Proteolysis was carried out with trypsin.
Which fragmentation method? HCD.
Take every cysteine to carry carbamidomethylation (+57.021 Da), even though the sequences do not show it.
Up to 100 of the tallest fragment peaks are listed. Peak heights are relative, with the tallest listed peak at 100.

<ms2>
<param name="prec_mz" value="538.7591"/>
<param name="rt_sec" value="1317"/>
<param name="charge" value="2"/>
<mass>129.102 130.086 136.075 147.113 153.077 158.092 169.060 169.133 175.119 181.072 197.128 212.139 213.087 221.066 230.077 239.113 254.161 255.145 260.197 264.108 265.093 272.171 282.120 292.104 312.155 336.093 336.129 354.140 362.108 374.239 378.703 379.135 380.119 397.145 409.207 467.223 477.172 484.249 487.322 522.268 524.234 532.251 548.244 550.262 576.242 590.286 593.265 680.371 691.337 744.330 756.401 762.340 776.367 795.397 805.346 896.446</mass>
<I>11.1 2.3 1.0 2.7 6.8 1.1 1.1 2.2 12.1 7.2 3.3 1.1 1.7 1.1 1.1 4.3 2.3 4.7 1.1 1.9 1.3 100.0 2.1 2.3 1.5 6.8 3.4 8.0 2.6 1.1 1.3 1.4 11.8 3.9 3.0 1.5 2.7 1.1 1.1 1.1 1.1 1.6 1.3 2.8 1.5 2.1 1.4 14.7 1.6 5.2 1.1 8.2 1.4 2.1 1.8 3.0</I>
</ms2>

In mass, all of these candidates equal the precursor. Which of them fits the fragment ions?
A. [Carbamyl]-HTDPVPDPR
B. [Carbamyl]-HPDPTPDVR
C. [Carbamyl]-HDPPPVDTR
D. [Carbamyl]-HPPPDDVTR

Best fit: A

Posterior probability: 0.99
Peaks accounted for:
- y(2)+, 272.171
- y(6)+, 680.371
- y(1)+, 175.119
- b(1)+, 181.072
- a(1)+, 153.077
- y(2)-NH3+, 255.145
- b(3)+, 397.145
- internal PV, 197.128
- y(8)+, 896.446
- internal DPVP, 409.207
- y(2)-H2O+, 254.161
- internal PV-CO, 169.133
- y(7)+, 795.397
- b(2)+, 282.120
- b(2)-H2O+, 264.108
- b(7)+, 805.346
- internal DP, 213.087
- y(4)-NH3+, 467.223
- internal DPV, 312.155
- b(5)+, 593.265
- b(3)-H2O+, 379.135
- y(4)+, 484.249
- y(1)-NH3+, 158.092